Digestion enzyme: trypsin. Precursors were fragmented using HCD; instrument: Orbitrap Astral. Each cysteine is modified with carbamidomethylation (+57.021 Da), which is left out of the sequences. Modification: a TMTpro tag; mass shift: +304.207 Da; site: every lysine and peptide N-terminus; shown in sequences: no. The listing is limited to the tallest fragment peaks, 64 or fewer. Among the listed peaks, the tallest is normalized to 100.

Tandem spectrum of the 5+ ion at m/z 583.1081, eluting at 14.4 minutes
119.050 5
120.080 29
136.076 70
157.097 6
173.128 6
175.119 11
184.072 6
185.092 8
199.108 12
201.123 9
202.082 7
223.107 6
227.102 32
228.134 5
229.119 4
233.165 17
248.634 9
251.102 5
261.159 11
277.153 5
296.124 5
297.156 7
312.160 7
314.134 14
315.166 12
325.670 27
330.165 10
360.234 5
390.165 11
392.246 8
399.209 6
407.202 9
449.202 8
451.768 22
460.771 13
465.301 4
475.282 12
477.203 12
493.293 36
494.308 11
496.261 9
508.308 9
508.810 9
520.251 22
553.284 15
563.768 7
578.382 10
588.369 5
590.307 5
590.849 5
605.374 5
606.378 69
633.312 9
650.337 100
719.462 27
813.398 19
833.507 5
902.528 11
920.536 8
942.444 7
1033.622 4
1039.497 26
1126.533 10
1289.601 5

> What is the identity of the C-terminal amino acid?
Arginine (R).

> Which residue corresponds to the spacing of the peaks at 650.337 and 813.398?
The spacing comes out at 163.061. That corresponds to tyrosine (Y), residue mass 163.063.

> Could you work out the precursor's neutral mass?
In daltons, 2910.504, from (m/z − 1.00728) × 5.

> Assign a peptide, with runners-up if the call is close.
STLINSLFLTDLYSPEYPGPSHR (99%)

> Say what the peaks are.
* 175.119 = y1
* 399.209 = y3
* 496.261 = y4
* 248.634 = y4(2+)
* 553.284 = y5
* 650.337 = y6
* 325.670 = y6(2+)
* 813.398 = y7
* 407.202 = y7(2+)
* 942.444 = y8
* 1039.497 = y9
* 520.251 = y9(2+)
* 1126.533 = y10
* 563.768 = y10(2+)
* 1289.601 = y11
* 392.246 = b1
* 493.293 = b2
* 606.378 = b3
* 719.462 = b4
* 833.507 = b5
* 920.536 = b6
* 1033.622 = b7
* 633.312 = y6-17
* 475.282 = b2-18
* 588.369 = b3-18
* 902.528 = b6-18
* 465.301 = a2
* 578.382 = a3
* 157.097 = internal SP-28
* 173.128 = internal SL-28
* 184.072 = internal NS-18
* 185.092 = internal SP
* 199.108 = internal PE-28
* 201.123 = internal SL
* 202.082 = internal NS
* 223.107 = internal YS-28
* 227.102 = internal PE
* 228.134 = internal IN
* 229.119 = internal DL
* 233.165 = internal LF-28
* 251.102 = internal YS
* 261.159 = internal LF
* 277.153 = internal LY
* 296.124 = internal SPE-18
* 297.156 = internal INS-18
* 314.134 = internal SPE
* 315.166 = internal INS
* 330.165 = internal LTD
* 390.165 = internal PEY
* 120.080 = imm F
* 136.076 = imm Y

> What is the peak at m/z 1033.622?
The peak at m/z 1033.622 is the ion b7, which here means the first 7 residues (STLINSL), charge 1+.

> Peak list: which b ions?
b1, b2, b3, b4, b5, b6 and b7.

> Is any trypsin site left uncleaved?
The peptide contains none.